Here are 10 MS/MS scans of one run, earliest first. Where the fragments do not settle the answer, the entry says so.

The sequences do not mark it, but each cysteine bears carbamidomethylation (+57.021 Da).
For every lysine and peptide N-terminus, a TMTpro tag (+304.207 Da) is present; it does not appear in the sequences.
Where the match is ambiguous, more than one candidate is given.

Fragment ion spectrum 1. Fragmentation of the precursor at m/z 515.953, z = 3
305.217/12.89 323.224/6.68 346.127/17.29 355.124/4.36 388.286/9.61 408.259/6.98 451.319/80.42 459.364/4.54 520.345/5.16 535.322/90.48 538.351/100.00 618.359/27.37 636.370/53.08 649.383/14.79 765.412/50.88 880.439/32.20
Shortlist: {"MVTEDQSK": 0.99}
Formula: C53[13C]14H114N12[15N]4O22S
Backbone bonds with an ion: 6 of 7
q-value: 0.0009
Protein's organism: Homo sapiens
Stretches of unproven order: M1-V2
Annotation: a1 at 408.26, y1 at 451.32, y2-H2O at 520.35, b2 at 535.32, y2 at 538.35, b3-H2O at 618.36, b3 at 636.37, y3-NH3 at 649.38, b4 at 765.41, b5 at 880.44

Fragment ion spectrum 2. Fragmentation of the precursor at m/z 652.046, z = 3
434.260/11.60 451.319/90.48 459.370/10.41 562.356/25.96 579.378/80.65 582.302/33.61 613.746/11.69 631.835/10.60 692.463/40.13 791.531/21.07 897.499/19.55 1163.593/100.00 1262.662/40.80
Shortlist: {"QRESAATDVLQK": 0.90}
Formula: C71[13C]14H146N20[15N]4O27
Backbone bonds with an ion: 4 of 11
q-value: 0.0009
Protein's organism: Homo sapiens
Stretches of unproven order: Q1-D8
Annotation: y1 at 451.32, y2-NH3 at 562.36, y2 at 579.38, b8 2+ at 582.30, b9 2+ at 631.84, y3 at 692.46, y4 at 791.53, b8 at 1163.59, b9 at 1262.66

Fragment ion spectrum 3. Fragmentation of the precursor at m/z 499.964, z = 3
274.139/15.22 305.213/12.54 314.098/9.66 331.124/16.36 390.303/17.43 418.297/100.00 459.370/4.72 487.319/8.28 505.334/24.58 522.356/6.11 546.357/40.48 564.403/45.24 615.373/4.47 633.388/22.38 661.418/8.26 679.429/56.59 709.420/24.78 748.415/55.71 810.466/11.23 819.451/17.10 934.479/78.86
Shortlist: {"ISQDADLK": 0.99}
Formula: C53[13C]14H114N12[15N]4O21
Backbone bonds with an ion: 6 of 7
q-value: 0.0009
Protein's organism: Homo sapiens
Stretches of unproven order: L7-K8
Annotation: intact tag at 305.21, int. SQD at 331.12, a1 at 390.30, b1 at 418.30, b2-H2O at 487.32, b2 at 505.33, y2 at 564.40, b3-H2O at 615.37, b3 at 633.39, y3-H2O at 661.42, y3 at 679.43, b4 at 748.42, b5 at 819.45, b6 at 934.48

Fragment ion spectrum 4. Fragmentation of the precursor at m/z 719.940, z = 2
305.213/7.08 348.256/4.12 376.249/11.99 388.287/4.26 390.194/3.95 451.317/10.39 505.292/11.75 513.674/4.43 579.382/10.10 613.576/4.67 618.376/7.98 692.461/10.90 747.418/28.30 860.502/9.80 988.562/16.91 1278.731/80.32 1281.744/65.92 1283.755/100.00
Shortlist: {"AELEIQK": 0.50, "AELELQK": 0.50}
Annotation for the first candidate: intact tag at 305.21, a1 at 348.26, b1 at 376.25, y1 at 451.32, b2 at 505.29, y2 at 579.38, b3 at 618.38, y3 at 692.46, b4 at 747.42, b5 at 860.50, b6 at 988.56

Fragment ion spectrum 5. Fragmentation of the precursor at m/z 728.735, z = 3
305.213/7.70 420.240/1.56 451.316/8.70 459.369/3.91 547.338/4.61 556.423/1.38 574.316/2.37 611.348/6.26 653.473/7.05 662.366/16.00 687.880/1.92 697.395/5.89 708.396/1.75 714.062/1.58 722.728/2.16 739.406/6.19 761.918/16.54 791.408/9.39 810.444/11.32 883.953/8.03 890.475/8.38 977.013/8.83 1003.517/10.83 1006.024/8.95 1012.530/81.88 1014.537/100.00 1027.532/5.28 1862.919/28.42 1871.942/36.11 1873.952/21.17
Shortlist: {"IEDEVTRQVAQCK": 0.99}
Formula: C80[13C]14H160N22[15N]4O30S
Backbone bonds with an ion: 10 of 12
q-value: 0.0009
Protein's organism: Homo sapiens
Stretches of unproven order: T6-R7, Q8-V9
Annotation: intact tag at 305.21, y1 at 451.32, b2 at 547.34, b7 2+ at 574.32, y2 at 611.35, b3 at 662.37, b9 2+ at 687.88, y9 2+ at 697.40, precursor-H2O 3+ at 722.73, y3 at 739.41, y10 2+ at 761.92, b4 at 791.41, y4 at 810.44, y12 2+ at 883.95, b5 at 890.48

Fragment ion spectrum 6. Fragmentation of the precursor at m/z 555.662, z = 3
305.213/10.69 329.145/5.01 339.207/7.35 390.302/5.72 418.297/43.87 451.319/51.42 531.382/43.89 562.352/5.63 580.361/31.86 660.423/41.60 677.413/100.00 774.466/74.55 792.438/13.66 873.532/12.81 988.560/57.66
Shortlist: {"LIENVDPEK": 0.99}
Formula: C62[13C]14H127N13[15N]4O23
Backbone bonds with an ion: 8 of 8
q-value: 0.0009
Protein's organism: Homo sapiens
Stretches of unproven order: none
Annotation: intact tag at 305.21, int. NVD at 329.15, y3 2+ at 339.21, a1 at 390.30, b1 at 418.30, y1 at 451.32, b2 at 531.38, y2-H2O at 562.35, y2 at 580.36, b3 at 660.42, y3 at 677.41, b4 at 774.47, y4 at 792.44, b5 at 873.53, b6 at 988.56

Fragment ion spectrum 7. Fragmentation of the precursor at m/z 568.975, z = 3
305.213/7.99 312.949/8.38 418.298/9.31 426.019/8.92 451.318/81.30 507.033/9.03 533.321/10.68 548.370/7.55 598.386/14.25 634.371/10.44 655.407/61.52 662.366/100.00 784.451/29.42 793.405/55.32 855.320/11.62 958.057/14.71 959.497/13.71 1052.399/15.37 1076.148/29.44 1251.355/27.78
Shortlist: {"LDEMQEGFK": 0.99}
Formula: C63[13C]14H123N13[15N]4O23S
Backbone bonds with an ion: 8 of 8
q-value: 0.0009
Protein's organism: Homo sapiens
Stretches of unproven order: none
Annotation: intact tag at 305.21, b1 at 418.30, y1 at 451.32, b2 at 533.32, y2 at 598.39, a3 at 634.37, y3 at 655.41, b3 at 662.37, y4 at 784.45, b4 at 793.41

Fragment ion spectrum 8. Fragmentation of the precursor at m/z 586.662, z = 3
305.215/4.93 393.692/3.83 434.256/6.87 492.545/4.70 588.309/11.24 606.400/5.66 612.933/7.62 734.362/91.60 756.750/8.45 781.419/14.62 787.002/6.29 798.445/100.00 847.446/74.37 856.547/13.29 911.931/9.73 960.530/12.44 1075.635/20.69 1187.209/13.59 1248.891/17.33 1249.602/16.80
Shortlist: {"ENGELLPILRGEN": 0.90}
Formula: C70[13C]7H129N19[15N]2O25
Backbone bonds with an ion: 5 of 12
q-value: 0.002
Protein's organism: Homo sapiens
Stretches of unproven order: N2-E4, P7-I8, L9-N13
Annotation: intact tag at 305.22, b1 at 434.26, y5 at 588.31, b4 at 734.36, y7-NH3 at 781.42, y7 at 798.45, b5 at 847.45, b6 at 960.53

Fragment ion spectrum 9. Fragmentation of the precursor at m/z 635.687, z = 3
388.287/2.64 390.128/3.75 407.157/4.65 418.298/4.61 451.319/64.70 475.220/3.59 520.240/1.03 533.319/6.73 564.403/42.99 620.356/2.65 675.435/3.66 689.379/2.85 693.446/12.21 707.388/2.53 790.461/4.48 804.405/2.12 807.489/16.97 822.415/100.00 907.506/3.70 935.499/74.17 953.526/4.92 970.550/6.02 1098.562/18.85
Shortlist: {"LDSSDIYNELK": 0.99}
Formula: C72[13C]14H139N15[15N]4O28
Backbone bonds with an ion: 10 of 10
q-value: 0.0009
Protein's organism: Homo sapiens
Stretches of unproven order: none
Annotation: int. YNE at 407.16, b1 at 418.30, y1 at 451.32, int. IYNE at 520.24, b2 at 533.32, y2 at 564.40, b3 at 620.36, y3-H2O at 675.44, b4-H2O at 689.38, y3 at 693.45, b4 at 707.39, y4-NH3 at 790.46, b5-H2O at 804.41, y4 at 807.49, b5 at 822.42, a6 at 907.51, b6 at 935.50, y5-NH3 at 953.53, y5 at 970.55, b7 at 1098.56

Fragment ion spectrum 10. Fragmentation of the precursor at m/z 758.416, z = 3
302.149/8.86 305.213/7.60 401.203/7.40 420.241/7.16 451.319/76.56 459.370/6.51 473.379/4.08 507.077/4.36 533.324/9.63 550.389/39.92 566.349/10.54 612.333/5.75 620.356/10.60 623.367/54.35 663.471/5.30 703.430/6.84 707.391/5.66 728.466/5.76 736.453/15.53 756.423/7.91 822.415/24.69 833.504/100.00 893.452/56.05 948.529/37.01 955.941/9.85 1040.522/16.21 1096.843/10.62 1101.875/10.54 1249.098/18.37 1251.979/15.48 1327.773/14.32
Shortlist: {"DISSDAFTALDPLGDK": 0.90}
Formula: C88[13C]14H163N19[15N]4O34
Backbone bonds with an ion: 13 of 15
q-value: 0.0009
Protein's organism: Homo sapiens
Stretches of unproven order: T8-L10
Annotation: intact tag at 305.21, int. TALD at 401.20, b1 at 420.24, y1 at 451.32, b2 at 533.32, y2 at 566.35, b3 at 620.36, y3 at 623.37, b4 at 707.39, y4 at 736.45, b5 at 822.42, y5 at 833.50, b6 at 893.45, y6 at 948.53, b7 at 1040.52

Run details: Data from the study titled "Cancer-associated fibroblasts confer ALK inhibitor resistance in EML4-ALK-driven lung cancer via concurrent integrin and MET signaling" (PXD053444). This one is from Homo sapiens. The protease here was trypsin. Spectra were acquired on Q Exactive.